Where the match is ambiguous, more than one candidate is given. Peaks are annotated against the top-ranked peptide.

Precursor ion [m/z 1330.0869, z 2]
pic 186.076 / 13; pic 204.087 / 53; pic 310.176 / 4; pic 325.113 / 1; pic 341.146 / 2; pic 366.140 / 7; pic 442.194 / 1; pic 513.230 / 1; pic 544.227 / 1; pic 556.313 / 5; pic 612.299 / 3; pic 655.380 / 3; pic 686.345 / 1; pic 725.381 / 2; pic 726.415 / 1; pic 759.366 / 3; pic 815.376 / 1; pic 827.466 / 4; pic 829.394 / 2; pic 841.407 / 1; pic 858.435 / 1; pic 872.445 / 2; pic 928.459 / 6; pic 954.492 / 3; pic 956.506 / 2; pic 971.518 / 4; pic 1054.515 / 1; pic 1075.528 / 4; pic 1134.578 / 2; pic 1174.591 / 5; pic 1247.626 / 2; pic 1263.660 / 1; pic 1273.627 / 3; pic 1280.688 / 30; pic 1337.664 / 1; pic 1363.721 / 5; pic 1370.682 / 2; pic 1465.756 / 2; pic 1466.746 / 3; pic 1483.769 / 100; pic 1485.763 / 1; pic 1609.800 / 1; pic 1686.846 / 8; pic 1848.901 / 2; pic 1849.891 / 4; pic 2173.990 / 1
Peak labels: y2 (310.176) | y4 (556.313) | y5 (655.380) | y6 (726.415) | y7 (827.466) | y8 (956.506) | b7 (725.381) | b8 (872.445) | b9 (971.518) | b10 (1134.578) | b9-17 (954.492) | HexNAc-H2O oxonium (186.076) | HexNAc oxonium (204.087) | HexHexNAc oxonium (366.140) | Y0 (1280.688) | Y1 (1483.769) | Y2 (1686.846) | Y3 (1848.901) | internal-PNE (341.146) | internal-PNET (442.194) | internal-PNETA (513.230) | internal-PNETAV (612.299) | Y3+i (1849.891)
Best hit: IPN[+1378.4757]ETAVFVYK
Match probability: 90%
Modifications: an N-glycan of composition HexNAc2Hex6 on N3
Formula: C113H179N15O57
Monoisotopic mass: 2658.1569 Da
Explained intensity: 84%
Cleavages seen: 8 of 10
Neutral mass: 2658.159 Da
Order not fixed by the main ion series: I1-N3

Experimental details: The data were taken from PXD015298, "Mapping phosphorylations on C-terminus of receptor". organism=Spodoptera frugiperda. Recorded for this sample: extract: in-gel tryptic digest. Digested with trypsin. Analysis was carried out on Q Exactive HF. These are deconvoluted peaks, so an ion of higher charge, the precursor included, can appear at its 1+ m/z.